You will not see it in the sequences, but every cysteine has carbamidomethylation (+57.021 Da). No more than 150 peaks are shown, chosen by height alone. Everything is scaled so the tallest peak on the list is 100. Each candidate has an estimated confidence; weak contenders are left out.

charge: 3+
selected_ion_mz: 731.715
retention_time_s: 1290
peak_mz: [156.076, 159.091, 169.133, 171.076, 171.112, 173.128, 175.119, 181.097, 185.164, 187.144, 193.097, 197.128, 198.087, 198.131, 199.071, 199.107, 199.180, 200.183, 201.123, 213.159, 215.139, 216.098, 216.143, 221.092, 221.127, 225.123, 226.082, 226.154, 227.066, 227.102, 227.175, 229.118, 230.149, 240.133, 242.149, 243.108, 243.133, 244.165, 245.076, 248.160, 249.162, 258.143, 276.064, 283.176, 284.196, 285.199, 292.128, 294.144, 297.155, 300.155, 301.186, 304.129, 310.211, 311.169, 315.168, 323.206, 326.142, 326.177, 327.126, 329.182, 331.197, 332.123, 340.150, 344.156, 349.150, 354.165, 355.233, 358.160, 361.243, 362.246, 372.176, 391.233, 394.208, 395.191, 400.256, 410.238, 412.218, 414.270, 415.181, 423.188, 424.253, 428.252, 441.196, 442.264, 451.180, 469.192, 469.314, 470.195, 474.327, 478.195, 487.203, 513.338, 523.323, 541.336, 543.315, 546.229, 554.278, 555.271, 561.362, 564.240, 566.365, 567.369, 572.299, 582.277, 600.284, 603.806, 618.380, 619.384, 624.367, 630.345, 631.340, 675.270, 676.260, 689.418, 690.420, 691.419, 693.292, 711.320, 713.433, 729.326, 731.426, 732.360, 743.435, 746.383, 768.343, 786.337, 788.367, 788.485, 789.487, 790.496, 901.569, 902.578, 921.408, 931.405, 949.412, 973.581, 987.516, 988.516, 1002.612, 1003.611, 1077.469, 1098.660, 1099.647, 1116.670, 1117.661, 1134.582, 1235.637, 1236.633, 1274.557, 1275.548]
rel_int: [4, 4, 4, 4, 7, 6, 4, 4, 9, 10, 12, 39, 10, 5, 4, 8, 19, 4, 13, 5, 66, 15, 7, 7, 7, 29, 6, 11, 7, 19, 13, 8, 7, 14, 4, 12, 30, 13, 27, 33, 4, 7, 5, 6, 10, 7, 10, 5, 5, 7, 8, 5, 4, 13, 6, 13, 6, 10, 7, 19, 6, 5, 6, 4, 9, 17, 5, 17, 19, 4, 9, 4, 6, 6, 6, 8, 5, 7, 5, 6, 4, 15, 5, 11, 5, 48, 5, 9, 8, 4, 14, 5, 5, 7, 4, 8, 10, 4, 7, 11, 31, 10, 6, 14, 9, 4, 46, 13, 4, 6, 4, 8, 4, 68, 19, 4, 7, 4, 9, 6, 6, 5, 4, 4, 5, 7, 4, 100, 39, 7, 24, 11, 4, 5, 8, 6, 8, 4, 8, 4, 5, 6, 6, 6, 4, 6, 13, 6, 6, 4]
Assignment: ELEDLEGYQNTIVAGSLITK (very high, 99%)
PTMs: none; Formula: C96H157N23O35; Calculated mass: 2192.1212 Da; Bond coverage: 16 of 19; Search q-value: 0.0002; Protein match: Pre-mRNA-processing factor 40 homolog A (PRPF40A, O75400); Residues: 214-233; Organism: Homo sapiens; Precursor neutral mass: 2192.123 Da; Residues the ladder does not order: E1-L2, G7-Y8, T19-K20
Fragment matches: y2 248.160; y3 361.243; y4 474.327; y5 561.362; y6 618.380; y7 689.418; y8 788.485; y9 901.569; y10 1002.612; b2 243.133; b3 372.176; b4 487.203; b5 600.284; b6 729.326; b8 949.412; b9 1077.469; y2-H2O 230.149; b2-H2O 225.123; b3-H2O 354.165; b4-H2O 469.192; b5-H2O 582.277; b6-H2O 711.320; b7-H2O 768.343; b8-H2O 931.405; b11-H2O 1274.557; a2 215.139; int. VA 171.112; int. SL-CO 173.128; int. IV-CO 185.164; int. GY-CO 193.097; int. NT-H2O 198.087; int. LI-CO 199.180; int. SL 201.123; int. IV 213.159; int. NT 216.098; int. GY 221.092; int. ED-H2O 227.066; int. LI 227.175; int. DL 229.118; int. GSL-H2O 240.133; int. QN 243.108; int. ED 245.076; int. GSL 258.143; int. IVA 284.196; int. YQ 292.128; int. LEG 300.155; int. NTI-H2O 311.169; int. VAGS 315.168; int. QNT-H2O 326.142; int. NTI 329.182; int. LED-H2O 340.150; int. QNT 344.156; int. GYQ 349.150; int. LED 358.160; int. DLEG 415.181; int. NTIV 428.252; int. EGYQ 478.195; int. LI-CO isotope 200.183; a2 isotope 216.143; y2 isotope 249.162; y3 isotope 362.246; b4-H2O isotope 470.195; y6 isotope 619.384; y7 isotope 690.420; y7 2nd isotope 691.419; y8 isotope 789.487; y8 2nd isotope 790.496; y9 isotope 902.578; y10 isotope 1003.611
Another precursor seems to contribute: DCGCKPCICTVPEVSSVFIFPPKPK/4 at m/z 731.36, with y2 244.165; b2 276.064; y4 469.314; y5 566.365; y6 713.433; y8 973.581

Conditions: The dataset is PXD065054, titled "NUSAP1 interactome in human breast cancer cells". organism=Homo sapiens. Recorded for this sample: strain: MDA-MB-231; material: cell lysate; genotype: stable Flag-NUSAP1 expression; health: triple-negative breast cancer; treatment: MG132; dose: 10 µM; time: 6 h; extract: anti-Flag immunoprecipitation. Proteins were digested with trypsin. Measured on Q Exactive HF (HCD).